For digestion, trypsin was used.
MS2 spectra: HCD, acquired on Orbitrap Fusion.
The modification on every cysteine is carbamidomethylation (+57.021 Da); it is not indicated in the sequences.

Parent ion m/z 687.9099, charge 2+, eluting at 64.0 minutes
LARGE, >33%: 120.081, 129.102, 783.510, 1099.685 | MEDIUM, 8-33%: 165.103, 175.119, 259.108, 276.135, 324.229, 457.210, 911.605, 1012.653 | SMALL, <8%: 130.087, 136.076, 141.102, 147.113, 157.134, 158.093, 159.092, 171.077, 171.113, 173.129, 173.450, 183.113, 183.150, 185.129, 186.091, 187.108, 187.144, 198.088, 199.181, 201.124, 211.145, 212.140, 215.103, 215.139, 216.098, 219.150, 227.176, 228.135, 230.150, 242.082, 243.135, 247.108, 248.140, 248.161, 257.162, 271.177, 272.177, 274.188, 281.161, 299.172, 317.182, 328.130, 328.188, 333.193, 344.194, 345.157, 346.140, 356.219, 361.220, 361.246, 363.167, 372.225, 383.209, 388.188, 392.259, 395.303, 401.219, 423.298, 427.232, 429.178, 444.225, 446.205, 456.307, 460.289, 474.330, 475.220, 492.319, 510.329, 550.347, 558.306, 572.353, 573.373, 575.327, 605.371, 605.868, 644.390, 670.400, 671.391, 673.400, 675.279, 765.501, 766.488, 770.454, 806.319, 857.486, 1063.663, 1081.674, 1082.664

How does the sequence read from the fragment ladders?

With a charge of 2+, the precursor at m/z 687.9099 amounts to 1373.805 Da as a neutral molecule.

y ions in order from the C-terminus, measured from water plus a proton (19.018):
y1 175.119: +156.101 = R
y2 274.188: +99.069 = V
y3 361.220: +87.032 = S
y4 460.289: +99.069 = V
y5 573.373: +113.084 = L/I
y7 783.510: +210.137 = possibly L/I + P
y8 911.605: +128.095 = K
y9 1012.653: +101.048 = T
y10 1099.685: +87.032 = S
Last y ion to MH+: 275.13 = possibly F + Q, or K + M(+15.99)

b ladder, starting at 1.007 for a proton, read from the N-terminus:
b2 276.135: +275.128 = possibly F + Q, or K + M(+15.99)
b3 363.167: +87.032 = S

What the steps support is [275.128]STK[210.137]LVSVR; they leave the rest open. Read L as L or I.

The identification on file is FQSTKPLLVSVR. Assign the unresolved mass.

FQ accounts for the 275.128 gap (calc. 275.127).
PL accounts for the 210.137 gap (calc. 210.137).
The whole peptide comes to 1373.803 Da, against 1373.805 measured.

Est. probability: 99%
Annotated peaks:
120.081 → F immonium
158.093 → y1-NH3
175.119 → y1
183.150 → internal PL-CO
187.108 → internal VS
198.088 → internal QS-H2O
199.181 → internal LL-CO
211.145 → internal PL
212.140 → internal TK-H2O
216.098 → internal QS
227.176 → internal LL
230.150 → internal TK
248.140 → a2
257.162 → y2-NH3
259.108 → b2-NH3
274.188 → y2
276.135 → b2
299.172 → internal STK-H2O
317.182 → internal STK
324.229 → internal PLL
344.194 → y3-NH3
345.157 → b3-H2O
346.140 → b3-NH3
361.220 → y3
363.167 → b3
392.259 → y7^2
423.298 → internal PLLV
446.205 → b4-H2O
456.307 → y8^2
460.289 → y4
510.329 → internal PLLVS
550.347 → y10^2
573.373 → y5
605.371 → y11-H2O^2
605.868 → y11-NH3^2
765.501 → y7-H2O
766.488 → y7-NH3
783.510 → y7
911.605 → y8
1012.653 → y9
1081.674 → y10-H2O
1082.664 → y10-NH3
1099.685 → y10